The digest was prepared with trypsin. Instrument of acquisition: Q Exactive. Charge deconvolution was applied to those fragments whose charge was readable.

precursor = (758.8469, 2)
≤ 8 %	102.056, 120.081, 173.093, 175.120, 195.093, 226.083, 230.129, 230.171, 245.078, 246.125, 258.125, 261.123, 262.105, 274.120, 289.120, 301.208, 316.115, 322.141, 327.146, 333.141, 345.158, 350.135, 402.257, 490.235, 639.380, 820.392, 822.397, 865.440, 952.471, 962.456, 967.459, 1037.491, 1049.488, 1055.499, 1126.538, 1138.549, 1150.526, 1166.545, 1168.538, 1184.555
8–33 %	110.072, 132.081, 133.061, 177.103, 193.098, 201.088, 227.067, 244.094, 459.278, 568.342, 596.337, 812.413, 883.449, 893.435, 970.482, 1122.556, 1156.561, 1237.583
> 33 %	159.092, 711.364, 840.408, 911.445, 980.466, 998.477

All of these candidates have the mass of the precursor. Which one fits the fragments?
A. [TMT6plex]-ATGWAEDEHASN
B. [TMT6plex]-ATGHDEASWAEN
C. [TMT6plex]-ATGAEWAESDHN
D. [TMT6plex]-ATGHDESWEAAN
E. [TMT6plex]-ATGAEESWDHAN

The answer is B, [TMT6plex]-ATGHDEASWAEN. Matches among the b and y ions: 4 for A, 12 for B, 4 for C, 7 for D and 4 for E.

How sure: 99%
Fragment matches: {"immonium E": 102.06, "immonium H": 110.07, "y1": 133.06, "immonium W": 159.09, "internal EA-CO": 173.09, "internal EA": 201.09, "internal WA-CO": 230.13, "intact tag": 230.17, "y2-H2O": 244.09, "y2-NH3": 245.08, "internal SW-CO": 246.13, "internal WA": 258.13, "y2": 262.11, "internal SW": 274.12, "b1": 301.21, "y3-NH3": 316.12, "internal ASW-H2O": 327.15, "y3": 333.14, "internal ASW": 345.16, "b2": 402.26, "b3": 459.28, "a4": 568.34, "b4": 596.34, "b5": 711.36, "a6": 812.41, "b6-H2O": 822.40, "b6": 840.41, "a7": 883.45, "b7-H2O": 893.44, "b7": 911.45, "a8": 970.48, "b8-H2O": 980.47, "b8": 998.48, "a9": 1156.56, "b9-H2O": 1166.55, "b9": 1184.56, "b10-H2O": 1237.58}